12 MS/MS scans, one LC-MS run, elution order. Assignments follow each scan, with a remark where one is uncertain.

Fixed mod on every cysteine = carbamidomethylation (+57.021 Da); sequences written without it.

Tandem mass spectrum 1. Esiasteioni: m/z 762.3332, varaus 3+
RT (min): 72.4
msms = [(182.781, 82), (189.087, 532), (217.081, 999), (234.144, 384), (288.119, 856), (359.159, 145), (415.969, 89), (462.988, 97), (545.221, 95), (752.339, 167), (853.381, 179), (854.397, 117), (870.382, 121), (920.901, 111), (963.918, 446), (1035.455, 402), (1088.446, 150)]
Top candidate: no confident match

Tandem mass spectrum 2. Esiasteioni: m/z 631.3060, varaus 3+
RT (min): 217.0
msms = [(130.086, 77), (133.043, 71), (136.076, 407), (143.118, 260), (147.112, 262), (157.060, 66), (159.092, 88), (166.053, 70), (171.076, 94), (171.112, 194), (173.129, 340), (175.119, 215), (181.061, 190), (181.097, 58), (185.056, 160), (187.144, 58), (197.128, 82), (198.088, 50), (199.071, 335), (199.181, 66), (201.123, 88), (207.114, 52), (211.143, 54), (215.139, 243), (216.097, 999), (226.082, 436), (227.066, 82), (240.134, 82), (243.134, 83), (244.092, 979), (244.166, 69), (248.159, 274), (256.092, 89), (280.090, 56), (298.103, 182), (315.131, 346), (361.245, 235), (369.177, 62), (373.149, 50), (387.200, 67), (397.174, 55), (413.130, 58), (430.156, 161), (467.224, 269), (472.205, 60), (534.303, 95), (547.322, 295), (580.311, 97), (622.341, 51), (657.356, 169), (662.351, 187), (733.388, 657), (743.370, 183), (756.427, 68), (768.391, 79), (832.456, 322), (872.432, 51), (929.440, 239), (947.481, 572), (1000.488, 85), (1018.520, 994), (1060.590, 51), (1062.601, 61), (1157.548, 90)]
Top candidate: AVSFVGSDQAGEYIYER selected as M+1
Confidence in the match: probable
Competing matches: none close
Ion assignments: Imm-Y at 136.076, a2 at 143.118, b2 at 171.112, y1 at 175.119, b3-18 at 240.134, b4-18 at 387.200, y3 at 467.224, y4 at 580.311, y5 at 743.370, y6 at 872.432, y7 at 929.440, y8 at 1000.488

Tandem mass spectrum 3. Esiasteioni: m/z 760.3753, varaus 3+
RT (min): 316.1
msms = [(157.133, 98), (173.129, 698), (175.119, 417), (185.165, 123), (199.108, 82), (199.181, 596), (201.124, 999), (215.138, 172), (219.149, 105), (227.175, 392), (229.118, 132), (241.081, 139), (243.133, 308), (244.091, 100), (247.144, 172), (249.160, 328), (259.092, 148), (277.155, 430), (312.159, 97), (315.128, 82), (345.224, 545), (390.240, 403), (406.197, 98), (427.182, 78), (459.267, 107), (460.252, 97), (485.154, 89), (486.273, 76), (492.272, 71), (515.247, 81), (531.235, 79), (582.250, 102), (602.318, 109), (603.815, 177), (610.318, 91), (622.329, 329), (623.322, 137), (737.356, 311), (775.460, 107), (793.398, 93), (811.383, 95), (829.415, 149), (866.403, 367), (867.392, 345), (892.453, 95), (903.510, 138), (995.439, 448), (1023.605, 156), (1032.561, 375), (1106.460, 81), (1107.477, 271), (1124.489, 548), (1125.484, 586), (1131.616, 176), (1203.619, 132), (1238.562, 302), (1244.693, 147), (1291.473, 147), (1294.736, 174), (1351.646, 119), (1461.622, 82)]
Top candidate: unassigned

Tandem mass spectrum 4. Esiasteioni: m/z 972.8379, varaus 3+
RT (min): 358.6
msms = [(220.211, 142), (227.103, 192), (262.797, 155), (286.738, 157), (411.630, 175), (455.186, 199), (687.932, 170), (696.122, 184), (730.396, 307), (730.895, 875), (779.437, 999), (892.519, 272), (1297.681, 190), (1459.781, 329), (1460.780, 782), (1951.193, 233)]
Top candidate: ASPTGQIVMENVEVPENNILPHVEGLK selected as M+2
Confidence in the match: unlikely
Competing matches: ASPTGQIVMENVEVPEN[Deamidated]NILPHVEGLK selected as M+1 - unlikely; ASPTGQIVMENVEVPENN[Deamidated]ILPHVEGLK selected as M+1 - unlikely
Ion assignments, taking the likeliest candidate: int. PENN at 455.186, y13^2 at 730.396, y13^2+i at 730.895, y7 at 779.437, y8 at 892.519, y13 at 1459.781, y13+i at 1460.780

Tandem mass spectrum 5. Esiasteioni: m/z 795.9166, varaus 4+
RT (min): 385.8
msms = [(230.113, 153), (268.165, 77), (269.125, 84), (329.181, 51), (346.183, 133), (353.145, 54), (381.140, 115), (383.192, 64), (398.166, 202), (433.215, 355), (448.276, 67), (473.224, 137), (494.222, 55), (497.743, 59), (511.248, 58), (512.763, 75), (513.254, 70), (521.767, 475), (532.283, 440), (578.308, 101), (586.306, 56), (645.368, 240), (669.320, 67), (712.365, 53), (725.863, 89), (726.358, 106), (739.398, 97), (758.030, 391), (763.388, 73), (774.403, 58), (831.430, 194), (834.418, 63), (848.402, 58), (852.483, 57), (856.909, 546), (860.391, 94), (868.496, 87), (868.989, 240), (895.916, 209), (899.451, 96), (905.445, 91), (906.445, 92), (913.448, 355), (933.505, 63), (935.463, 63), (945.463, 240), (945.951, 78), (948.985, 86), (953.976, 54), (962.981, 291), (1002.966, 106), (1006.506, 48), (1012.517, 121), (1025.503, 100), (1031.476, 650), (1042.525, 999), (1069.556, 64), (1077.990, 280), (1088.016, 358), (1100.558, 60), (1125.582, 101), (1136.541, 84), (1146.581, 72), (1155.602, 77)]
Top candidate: ITEELKDAHEGNIFDLVVLPNGEIVSGGGR selected as M+2
Confidence in the match: confident
Competing matches: none close
Ion assignments: int. PNG at 269.125, y4 at 346.183, int. PNGE at 398.166, y5 at 433.215, b4 at 473.224, int. PNGEI at 511.248, y11-18^2 at 512.763, y11-17^2 at 513.254, y11^2 at 521.767, y6 at 532.283, y12^2 at 578.308, b5 at 586.306, y7 at 645.368, b12^2 at 669.320, b13^2 at 725.863, b13^2+i at 726.358, y8 at 774.403, y9 at 831.430, b15-17^2 at 848.402, b15^2 at 856.909, b16^2 at 913.448, y10 at 945.463, b17-18^2 at 953.976, b17^2 at 962.981, b18^2 at 1012.517, y11-17 at 1025.503, y11 at 1042.525, y12 at 1155.602

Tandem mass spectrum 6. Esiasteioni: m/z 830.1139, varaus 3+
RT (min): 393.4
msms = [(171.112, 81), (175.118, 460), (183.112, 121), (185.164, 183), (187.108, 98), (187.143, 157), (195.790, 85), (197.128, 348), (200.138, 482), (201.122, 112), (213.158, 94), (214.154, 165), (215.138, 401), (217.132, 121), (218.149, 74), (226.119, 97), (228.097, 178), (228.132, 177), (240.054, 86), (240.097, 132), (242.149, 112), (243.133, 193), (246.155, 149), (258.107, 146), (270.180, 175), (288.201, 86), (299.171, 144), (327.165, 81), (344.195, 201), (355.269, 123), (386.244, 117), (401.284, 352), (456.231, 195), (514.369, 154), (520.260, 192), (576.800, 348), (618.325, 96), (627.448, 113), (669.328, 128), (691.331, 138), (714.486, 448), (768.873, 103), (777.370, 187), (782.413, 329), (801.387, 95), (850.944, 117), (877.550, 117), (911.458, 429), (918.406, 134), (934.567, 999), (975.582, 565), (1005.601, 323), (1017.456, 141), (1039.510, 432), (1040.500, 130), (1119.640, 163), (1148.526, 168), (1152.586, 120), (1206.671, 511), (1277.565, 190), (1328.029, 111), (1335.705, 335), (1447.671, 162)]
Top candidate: IGAMTAIM[Oxidation]IFSDLFRNFAAIIR selected as M+1
Confidence in the match: possible
Competing matches: IGAM[Oxidation]TAIMIFSDLFRNFAAIIR selected as M+1 - unlikely
Ion assignments, taking the likeliest candidate: b2 at 171.112, y1 at 175.118, a3 at 214.154, b3 at 242.149, y2 at 288.201, y3 at 401.284, b5-18 at 456.231, b11 at 1152.586

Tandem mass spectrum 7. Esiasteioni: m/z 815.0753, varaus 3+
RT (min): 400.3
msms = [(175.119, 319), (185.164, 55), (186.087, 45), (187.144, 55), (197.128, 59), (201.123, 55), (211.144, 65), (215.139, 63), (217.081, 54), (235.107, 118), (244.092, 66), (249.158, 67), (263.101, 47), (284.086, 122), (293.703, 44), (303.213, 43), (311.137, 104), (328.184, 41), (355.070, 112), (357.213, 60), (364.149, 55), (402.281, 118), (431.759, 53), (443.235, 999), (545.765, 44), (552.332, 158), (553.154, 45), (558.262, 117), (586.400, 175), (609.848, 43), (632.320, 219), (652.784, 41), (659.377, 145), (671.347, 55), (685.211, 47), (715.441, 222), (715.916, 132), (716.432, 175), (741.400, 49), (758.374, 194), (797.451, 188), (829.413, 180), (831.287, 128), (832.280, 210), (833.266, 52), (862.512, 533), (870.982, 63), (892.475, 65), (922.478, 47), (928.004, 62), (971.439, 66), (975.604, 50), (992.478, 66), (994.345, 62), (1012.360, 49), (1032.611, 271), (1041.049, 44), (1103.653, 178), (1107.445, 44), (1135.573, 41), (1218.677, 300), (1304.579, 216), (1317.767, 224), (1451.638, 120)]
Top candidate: QGDDGDNFYIVDAGIFEAIVKR selected as M+1
Confidence in the match: probable
Competing matches: none close
Ion assignments: y1 at 175.119, b2 at 186.087, int. DAG at 244.092, b3-17 at 284.086, y5^2 at 293.703, y2 at 303.213, int. FY at 311.137, int. IVD at 328.184, y3 at 402.281, y7^2 at 431.759, y10^2 at 552.332, y5 at 586.400, y11^2 at 609.848, y12^2 at 659.377, b7-17 at 685.211, y6 at 715.441, y13^2 at 715.916, y14^2 at 797.451, b8-18 at 831.287, b8-17 at 832.280, y7 at 862.512, y15^2 at 870.982, y16^2 at 928.004, y8 at 975.604, b9-18 at 994.345, b9 at 1012.360, y9 at 1032.611, y10 at 1103.653, b10-18 at 1107.445, y11 at 1218.677

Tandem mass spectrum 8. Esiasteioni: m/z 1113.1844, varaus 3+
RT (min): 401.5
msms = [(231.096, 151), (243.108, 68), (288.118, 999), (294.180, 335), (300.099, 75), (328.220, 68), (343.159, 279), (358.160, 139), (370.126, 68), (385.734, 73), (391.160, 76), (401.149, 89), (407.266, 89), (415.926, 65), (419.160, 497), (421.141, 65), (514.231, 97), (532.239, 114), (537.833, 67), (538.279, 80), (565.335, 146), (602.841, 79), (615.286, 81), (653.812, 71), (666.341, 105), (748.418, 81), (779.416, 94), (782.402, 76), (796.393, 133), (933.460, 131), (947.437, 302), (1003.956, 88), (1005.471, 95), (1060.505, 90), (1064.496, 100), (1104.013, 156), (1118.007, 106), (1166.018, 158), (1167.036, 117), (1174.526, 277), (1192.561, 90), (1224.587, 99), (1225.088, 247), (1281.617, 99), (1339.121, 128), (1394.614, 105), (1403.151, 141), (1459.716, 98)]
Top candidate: TEGMIEDLVNNLNSENQELQMHCASAIFK selected as M+2
Confidence in the match: probable
Competing matches: TEGMIEDLVNN[Deamidated]LNSENQELQMHCASAIFK selected as M+1 - unlikely
Ion assignments, taking the likeliest candidate: b2 at 231.096, int. NQ at 243.108, b3 at 288.118, y2 at 294.180, int. IED at 358.160, b4-18 at 401.149, y3 at 407.266, b4 at 419.160, b5-18 at 514.231, b5 at 532.239, y5 at 565.335, y7 at 796.393, y8 at 933.460, y17^2 at 1003.956, y18^2 at 1060.505, y9 at 1064.496, y20-17^2 at 1166.018, y20^2 at 1174.526, y10 at 1192.561

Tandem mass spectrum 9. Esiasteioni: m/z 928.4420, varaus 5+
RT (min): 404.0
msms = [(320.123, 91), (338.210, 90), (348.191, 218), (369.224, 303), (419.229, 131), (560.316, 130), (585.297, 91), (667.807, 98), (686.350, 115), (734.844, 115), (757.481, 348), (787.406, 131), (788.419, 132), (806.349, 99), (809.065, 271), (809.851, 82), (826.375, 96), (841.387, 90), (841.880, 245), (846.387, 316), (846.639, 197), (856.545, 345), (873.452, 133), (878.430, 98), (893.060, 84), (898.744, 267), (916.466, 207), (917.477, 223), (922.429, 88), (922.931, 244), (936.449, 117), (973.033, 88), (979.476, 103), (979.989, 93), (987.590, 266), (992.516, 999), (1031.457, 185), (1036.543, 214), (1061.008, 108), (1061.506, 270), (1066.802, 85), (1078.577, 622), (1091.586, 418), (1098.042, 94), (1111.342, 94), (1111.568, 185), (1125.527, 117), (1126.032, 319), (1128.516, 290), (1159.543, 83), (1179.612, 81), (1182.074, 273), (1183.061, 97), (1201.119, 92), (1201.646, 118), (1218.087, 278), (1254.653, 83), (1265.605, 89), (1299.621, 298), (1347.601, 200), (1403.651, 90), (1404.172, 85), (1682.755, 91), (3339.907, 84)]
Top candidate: YKGEWVHPEIDNPDYKEDSNLYLFEDNAYVGFDLWQVK selected as M+2
Confidence in the match: possible
Competing matches: none close
Ion assignments: int. GFD at 320.123, y4 at 560.316, b12^2 at 734.844, y6 at 788.419, b20^3 at 806.349, y7-18 at 917.477, b15^2 at 922.429, b15^2+i at 922.931, b8-18 at 979.476, y8 at 992.516, y9 at 1091.586, y10 at 1254.653, b23^2 at 1403.651, b28-18^2 at 1682.755

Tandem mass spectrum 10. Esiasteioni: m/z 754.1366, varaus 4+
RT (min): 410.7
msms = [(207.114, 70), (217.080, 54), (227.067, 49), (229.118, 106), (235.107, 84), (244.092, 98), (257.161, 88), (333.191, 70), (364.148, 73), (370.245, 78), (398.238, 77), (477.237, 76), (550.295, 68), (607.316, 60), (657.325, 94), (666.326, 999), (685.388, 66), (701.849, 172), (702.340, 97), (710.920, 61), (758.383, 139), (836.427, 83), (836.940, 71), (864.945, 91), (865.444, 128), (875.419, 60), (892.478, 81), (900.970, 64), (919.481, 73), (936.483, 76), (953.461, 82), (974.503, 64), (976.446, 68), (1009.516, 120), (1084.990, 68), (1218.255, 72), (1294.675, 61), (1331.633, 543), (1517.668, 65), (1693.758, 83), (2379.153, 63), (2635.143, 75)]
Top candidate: YAETLFDILFAGGVLAPGGTLQDEGDKSK selected as M+1
Confidence in the match: probable
Competing matches: none close
Ion assignments: a2 at 207.114, int. DI at 229.118, b2 at 235.107, int. QD at 244.092, b3 at 364.148, int. TLFD at 477.237, y13-18^2 at 657.325, y13^2 at 666.326, y14^2 at 701.849, y15^2 at 758.383, y17^2 at 836.427, y18^2 at 864.945, y18^2+i at 865.444, b8 at 953.461, y13 at 1331.633

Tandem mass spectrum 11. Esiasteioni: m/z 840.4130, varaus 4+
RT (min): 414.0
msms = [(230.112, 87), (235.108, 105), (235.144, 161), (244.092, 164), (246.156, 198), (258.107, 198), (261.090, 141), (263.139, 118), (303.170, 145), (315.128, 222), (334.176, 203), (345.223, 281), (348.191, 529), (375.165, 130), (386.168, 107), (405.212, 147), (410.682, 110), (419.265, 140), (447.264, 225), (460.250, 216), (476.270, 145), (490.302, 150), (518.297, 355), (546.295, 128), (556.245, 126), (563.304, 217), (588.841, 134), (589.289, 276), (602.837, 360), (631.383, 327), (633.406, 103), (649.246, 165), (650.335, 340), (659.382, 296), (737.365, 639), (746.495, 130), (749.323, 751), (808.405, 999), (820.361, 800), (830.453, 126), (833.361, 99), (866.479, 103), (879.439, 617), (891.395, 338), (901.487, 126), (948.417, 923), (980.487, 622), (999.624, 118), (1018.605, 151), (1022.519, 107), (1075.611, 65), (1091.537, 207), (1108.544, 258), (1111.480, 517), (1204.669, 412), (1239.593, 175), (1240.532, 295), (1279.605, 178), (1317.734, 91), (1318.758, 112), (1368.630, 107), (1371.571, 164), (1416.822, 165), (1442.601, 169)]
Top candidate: ILGVHLLGSGAGELVNEAALAMEYGAACEDVAR selected as M+2
Confidence in the match: likely
Competing matches: ILGVHLLGSGAGELVN[Deamidated]EAALAMEYGAACEDVAR selected as M+1 - unlikely
Ion assignments, taking the likeliest candidate: int. NE at 244.092, y2 at 246.156, int. AGE at 258.107, int. ME at 261.090, int. NEA at 315.128, y3 at 345.223, y6^2 at 375.165, int. NEAA at 386.168, y7^2 at 410.682, y4 at 460.250, y10^2 at 556.245, y5 at 589.289, b13^2 at 602.837, b6 at 633.406, b14^2 at 659.382, b7 at 746.495, y6 at 749.323, y7 at 820.361, b17^2 at 830.453, y8 at 891.395, b19^2 at 901.487, y9 at 948.417, b11 at 1018.605, b12 at 1075.611, y10 at 1111.480, b13 at 1204.669, y11 at 1240.532, b14 at 1317.734, y12 at 1371.571, b15 at 1416.822, y13 at 1442.601

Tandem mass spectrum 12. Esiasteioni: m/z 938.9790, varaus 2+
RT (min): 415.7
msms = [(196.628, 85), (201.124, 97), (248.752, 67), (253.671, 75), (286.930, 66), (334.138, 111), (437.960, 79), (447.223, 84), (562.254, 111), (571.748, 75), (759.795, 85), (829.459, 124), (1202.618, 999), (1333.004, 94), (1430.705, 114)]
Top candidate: Q[Deamidated]GFIDLPEFPFALEPR
Confidence in the match: probable
Competing matches: none close
Ion assignments: b3 at 334.138, b4 at 447.223, b5 at 562.254, y7 at 829.459, y10 at 1202.618, y12 at 1430.705

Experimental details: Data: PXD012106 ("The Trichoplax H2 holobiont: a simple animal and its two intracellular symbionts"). The sample material stems from Trichoplax sp. H2. Conditions of this sample: material: whole animals. Peptides were produced with trypsin as the protease. Tandem mass spectra were obtained on Q Exactive by means of HCD fragmentation.